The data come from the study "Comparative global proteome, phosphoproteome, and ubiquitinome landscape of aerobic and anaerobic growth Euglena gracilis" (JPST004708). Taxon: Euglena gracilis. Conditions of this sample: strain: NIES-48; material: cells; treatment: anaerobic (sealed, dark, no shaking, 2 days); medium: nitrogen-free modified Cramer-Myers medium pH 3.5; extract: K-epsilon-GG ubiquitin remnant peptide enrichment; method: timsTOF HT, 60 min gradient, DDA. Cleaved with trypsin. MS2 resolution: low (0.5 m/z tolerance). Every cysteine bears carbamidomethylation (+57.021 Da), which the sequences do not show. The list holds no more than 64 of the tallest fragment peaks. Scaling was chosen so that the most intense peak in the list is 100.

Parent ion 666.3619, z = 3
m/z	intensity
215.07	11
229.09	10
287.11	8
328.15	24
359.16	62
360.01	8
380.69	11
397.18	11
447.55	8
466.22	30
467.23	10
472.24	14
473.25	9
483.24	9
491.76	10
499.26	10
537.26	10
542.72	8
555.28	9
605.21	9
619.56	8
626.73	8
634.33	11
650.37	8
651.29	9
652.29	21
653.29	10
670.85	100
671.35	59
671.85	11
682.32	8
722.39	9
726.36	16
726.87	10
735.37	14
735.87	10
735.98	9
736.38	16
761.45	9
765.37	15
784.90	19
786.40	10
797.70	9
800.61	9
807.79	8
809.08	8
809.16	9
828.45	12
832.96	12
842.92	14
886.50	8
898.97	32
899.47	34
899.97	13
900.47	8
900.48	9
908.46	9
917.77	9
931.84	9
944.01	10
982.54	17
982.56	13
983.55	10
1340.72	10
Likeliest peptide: SILDVEPNFFIHIIPDK
Confidence: very high, 99%
PTMs: none
Formula: C95H145N21O26
Matched intensity: 38%
Bonds covered: 9 of 16
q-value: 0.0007
Neutral mass: 1996.064 Da
Order taken from the database: S1-I2, P7-F9, F10-I11, H12-I13, P15-K17
Interpreted peaks:
- 359.16: y(3)
- 360.01: y(3) M+1
- 447.55: y(11)+++
- 472.24: y(4)
- 491.76: y(8)++
- 499.26: b(9)-H2O++
- 670.85: y(11)++
- 722.39: y(6)
- 726.36: a(7) or y(12)-H2O++
- 735.37: y(12)++
- 736.38: b(7)-H2O
- 784.90: y(13)++
- 842.92: y(14)++
- 899.47: y(15)++
- 982.54: y(8)
- 1340.72: y(11)